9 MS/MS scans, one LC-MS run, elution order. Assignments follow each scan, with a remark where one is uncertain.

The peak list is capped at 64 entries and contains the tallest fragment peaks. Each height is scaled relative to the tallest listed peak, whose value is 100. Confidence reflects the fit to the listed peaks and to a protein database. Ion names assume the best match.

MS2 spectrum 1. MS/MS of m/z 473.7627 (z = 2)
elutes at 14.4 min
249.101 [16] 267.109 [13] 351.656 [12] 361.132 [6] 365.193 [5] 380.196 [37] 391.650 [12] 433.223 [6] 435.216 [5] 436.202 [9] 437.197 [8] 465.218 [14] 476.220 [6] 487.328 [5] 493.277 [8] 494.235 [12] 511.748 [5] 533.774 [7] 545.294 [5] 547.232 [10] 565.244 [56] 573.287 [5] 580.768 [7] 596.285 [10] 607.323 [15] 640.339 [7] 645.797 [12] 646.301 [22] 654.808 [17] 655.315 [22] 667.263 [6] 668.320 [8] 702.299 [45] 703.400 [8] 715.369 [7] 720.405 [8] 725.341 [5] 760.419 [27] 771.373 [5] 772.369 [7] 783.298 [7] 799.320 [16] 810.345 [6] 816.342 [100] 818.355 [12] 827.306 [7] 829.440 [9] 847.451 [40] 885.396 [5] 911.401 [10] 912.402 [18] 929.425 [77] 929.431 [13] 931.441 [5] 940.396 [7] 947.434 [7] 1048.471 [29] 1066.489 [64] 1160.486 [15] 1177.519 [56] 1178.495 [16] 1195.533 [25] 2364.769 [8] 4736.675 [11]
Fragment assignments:
487.328: y4+
703.400: y6+
760.419: y7+
847.451: y8+
573.287: b6+
829.440: y8-H2O+
545.294: a6+
Candidates:
1) VSGSELVQK (prob. 90%)
Formula: C40H71N11O15

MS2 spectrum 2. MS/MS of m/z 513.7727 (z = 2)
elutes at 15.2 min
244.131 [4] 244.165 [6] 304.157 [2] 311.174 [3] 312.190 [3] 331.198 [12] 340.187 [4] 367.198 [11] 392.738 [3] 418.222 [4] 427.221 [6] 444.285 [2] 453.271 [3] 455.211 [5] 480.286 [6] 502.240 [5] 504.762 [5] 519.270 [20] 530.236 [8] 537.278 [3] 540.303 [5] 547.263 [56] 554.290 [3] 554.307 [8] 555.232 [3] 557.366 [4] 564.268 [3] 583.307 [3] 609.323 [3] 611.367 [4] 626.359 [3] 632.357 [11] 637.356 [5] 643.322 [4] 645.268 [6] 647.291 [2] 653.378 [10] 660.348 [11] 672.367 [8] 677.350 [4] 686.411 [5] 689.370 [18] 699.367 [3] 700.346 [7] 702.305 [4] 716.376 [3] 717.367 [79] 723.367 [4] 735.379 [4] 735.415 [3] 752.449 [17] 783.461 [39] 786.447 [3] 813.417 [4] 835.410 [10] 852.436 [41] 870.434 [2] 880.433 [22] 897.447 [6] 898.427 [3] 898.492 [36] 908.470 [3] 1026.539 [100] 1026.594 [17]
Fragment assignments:
367.198: y3+
480.286: y4+
609.323: y5+
723.367: y6+
870.434: y7+
418.222: b3+
547.263: b4+
660.348: b5+
880.433: b7+
852.436: y7-H2O+
530.236: b4-NH3+
643.322: b5-NH3+
519.270: a4+
632.357: a5+
504.762: precursor-H2O++
1026.539: precursor+
Candidates:
1) RFNEIYGK (prob. 50%)
2) RFNEIGYK (prob. 40%)

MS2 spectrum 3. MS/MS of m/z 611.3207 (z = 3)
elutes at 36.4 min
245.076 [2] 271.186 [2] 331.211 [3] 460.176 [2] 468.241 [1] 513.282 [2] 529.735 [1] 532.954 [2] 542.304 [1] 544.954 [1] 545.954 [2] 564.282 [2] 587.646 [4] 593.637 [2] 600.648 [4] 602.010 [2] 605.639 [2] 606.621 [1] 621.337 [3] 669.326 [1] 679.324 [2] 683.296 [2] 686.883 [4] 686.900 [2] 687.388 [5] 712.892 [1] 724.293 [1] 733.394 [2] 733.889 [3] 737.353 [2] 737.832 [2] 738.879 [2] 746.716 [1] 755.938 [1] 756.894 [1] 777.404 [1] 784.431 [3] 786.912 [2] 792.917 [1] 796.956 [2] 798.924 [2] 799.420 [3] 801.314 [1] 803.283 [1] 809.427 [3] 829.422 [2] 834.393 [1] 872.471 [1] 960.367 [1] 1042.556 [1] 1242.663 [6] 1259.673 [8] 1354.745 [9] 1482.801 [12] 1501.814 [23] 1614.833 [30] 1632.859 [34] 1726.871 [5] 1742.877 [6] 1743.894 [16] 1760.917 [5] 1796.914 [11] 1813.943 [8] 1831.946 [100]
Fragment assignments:
1259.673: y10+
686.883: y11++
1501.814: y12+
1632.859: y13+
544.954: y13+++
1760.917: y14+
587.646: y14+++
829.422: b14++
542.304: y4-NH3+
799.420: y6-NH3+
1242.663: y10-NH3+
621.337: y10-H2O++
1354.745: y11-H2O+
1614.833: y13-H2O+
1742.877: y14-H2O+
1743.894: y14-NH3+
564.282: b10-NH3++
605.639: precursor-NH3+++
1831.946: precursor+
513.282: int(VRQE)
687.388: y11++ iso1
Candidates:
1) AQMELSTVRQEIDRR (prob. 80%)

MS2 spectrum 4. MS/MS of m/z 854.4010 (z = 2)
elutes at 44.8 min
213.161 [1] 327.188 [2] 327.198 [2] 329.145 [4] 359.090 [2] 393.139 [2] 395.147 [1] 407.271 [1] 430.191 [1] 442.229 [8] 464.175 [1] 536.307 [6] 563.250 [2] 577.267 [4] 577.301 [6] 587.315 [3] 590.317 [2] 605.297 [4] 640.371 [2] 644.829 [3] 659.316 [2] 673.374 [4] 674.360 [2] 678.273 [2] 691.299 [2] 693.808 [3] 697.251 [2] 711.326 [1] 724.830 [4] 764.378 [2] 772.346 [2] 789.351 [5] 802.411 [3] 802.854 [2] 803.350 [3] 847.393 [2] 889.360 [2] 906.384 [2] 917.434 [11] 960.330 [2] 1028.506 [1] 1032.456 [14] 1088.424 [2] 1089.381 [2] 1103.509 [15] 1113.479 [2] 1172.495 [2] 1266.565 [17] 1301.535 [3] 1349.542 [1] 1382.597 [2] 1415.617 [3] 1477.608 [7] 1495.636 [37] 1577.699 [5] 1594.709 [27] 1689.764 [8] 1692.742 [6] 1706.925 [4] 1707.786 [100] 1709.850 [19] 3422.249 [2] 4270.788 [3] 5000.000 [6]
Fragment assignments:
802.411: y6+
917.434: y7+
1266.565: y10+
691.299: y11++
1495.636: y12+
1594.709: y13+
213.161: b2+
327.198: b3+
442.229: b4+
906.384: b8+
1477.608: y12-H2O+
1577.699: y13-NH3+
789.351: y13-NH3++
889.360: b8-NH3+
1707.786: precursor+
329.145: int(VND)
Candidates:
1) IVNDDHPDLSYTYR (prob. 80%)

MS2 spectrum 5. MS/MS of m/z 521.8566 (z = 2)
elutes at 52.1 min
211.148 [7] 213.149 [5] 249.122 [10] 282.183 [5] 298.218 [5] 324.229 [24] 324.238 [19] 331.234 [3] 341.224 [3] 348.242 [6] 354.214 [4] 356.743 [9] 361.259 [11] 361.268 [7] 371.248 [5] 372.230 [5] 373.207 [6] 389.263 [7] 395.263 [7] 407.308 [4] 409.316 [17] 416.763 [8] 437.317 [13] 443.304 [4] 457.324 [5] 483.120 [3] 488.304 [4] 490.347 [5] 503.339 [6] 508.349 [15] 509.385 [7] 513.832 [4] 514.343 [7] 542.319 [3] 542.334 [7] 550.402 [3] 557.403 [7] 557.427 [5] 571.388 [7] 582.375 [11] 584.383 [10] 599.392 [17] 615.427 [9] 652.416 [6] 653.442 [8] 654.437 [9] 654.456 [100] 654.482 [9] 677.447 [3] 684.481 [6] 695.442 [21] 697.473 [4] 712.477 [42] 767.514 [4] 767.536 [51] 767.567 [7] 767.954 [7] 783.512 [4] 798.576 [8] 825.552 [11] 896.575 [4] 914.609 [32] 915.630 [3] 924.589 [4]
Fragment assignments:
331.234: y3+
557.403: y5+
654.456: y6+
767.536: y7+
914.609: y8+
599.392: b5+
712.477: b6+
356.743: b6++
371.248: b3-H2O+
372.230: b3-NH3+
361.259: a3+
684.481: a6+
324.229: int(IPL)
508.349: int(PLLIA)
Candidates:
1) KFIPLLIAK (prob. 50%)
2) KFLPLLIAK (prob. 50%)

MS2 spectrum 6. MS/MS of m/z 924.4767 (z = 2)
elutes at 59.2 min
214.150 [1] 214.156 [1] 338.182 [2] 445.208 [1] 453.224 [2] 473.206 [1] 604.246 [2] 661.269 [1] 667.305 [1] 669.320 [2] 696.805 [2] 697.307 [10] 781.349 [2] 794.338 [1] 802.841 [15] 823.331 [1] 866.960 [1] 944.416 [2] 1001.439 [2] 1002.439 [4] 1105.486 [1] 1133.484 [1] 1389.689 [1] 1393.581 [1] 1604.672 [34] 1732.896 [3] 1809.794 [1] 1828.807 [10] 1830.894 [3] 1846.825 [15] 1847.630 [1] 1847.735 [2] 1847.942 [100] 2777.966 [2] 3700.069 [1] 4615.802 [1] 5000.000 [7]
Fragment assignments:
1732.896: y15+
866.960: y15++
1105.486: b9+
1847.942: precursor+
Candidates:
1) DREPVYSEELGLAIEK (prob. 50%)

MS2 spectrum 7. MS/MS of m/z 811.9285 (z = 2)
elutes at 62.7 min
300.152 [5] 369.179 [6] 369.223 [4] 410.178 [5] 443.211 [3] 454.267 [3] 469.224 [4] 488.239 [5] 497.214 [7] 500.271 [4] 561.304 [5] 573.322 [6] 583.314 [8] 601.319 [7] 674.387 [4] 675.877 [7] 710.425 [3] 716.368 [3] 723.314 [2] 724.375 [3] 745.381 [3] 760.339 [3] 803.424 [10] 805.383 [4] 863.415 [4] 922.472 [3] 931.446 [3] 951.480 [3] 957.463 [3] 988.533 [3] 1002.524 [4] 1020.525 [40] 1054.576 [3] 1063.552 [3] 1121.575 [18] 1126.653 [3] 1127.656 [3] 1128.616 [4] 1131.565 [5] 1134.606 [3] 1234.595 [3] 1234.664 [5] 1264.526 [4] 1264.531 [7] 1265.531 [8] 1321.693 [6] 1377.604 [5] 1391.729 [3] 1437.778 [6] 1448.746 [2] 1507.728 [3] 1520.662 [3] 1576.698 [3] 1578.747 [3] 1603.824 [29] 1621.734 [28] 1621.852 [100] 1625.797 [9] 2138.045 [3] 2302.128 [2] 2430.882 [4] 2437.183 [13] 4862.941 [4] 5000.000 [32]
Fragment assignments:
561.304: y4+
674.387: y5+
1126.653: y9+
675.877: y11++
1437.778: y12+
410.178: b4+
497.214: b5+
723.314: b7+
803.424: precursor-NH3++
1127.656: y9+ iso1
Candidates:
1) NASHSPELILWLDK (prob. 45%)
2) NASHSPELIIWLDK (prob. 45%)

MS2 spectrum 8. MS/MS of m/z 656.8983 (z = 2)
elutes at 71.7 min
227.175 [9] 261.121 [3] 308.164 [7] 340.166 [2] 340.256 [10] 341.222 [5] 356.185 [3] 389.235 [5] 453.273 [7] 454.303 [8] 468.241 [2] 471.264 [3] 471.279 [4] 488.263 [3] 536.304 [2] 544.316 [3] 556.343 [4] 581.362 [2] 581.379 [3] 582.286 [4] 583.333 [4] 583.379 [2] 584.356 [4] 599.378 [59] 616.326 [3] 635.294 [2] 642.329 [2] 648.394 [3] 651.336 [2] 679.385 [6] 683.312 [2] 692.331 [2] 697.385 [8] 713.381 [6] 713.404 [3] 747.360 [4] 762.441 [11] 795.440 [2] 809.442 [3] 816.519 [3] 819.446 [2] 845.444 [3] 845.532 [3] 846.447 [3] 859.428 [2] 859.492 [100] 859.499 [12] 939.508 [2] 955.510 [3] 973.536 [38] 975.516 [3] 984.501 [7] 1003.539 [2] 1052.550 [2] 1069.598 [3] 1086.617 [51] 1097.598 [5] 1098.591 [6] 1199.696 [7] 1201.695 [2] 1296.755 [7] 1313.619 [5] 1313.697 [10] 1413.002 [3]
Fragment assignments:
389.235: y3+
599.378: y5+
762.441: y6+
859.492: y7+
973.536: y8+
1086.617: y9+
1199.696: y10+
227.175: b2+
340.256: b3+
454.303: b4+
581.362: y5-H2O+
1069.598: y9-NH3+
697.385: b6-NH3+
261.121: int(PY)
453.273: int(PLLE)
713.381: int(PYPLLE)
Candidates:
1) IILNPYPLLEK (prob. 98%)
Formula: C64H105N13O16

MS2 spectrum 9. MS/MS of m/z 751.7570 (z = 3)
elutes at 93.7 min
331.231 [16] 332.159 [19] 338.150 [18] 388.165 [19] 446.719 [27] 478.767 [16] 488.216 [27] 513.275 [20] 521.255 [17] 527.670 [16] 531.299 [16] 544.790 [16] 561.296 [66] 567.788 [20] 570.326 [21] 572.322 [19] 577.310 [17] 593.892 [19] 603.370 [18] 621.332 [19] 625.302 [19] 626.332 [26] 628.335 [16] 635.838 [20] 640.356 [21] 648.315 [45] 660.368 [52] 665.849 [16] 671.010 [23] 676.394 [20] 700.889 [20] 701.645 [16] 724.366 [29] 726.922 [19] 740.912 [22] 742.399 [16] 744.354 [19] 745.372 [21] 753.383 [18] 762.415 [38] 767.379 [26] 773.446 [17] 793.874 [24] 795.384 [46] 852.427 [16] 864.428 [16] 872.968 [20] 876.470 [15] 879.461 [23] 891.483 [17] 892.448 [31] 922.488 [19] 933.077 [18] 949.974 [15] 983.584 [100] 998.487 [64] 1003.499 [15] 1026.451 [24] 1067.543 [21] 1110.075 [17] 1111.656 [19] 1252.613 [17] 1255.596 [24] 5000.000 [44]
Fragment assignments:
561.296: y5+
660.368: y6+
773.446: y7+
983.584: y9+
1111.656: y10+
478.767: b8++
635.838: b11++
740.912: b13++
513.275: b9-H2O++
Candidates:
1) KPLIPFMESVQPLLVLDTGR (prob. 90%)
Formula: C104H173N25O28S

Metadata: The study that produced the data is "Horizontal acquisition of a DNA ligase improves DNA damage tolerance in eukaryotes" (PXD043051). Derived from Adineta vaga. Recorded for this sample: material: whole animal soluble protein extract. Proteolysis: trypsin. The instrument used was timsTOF Pro.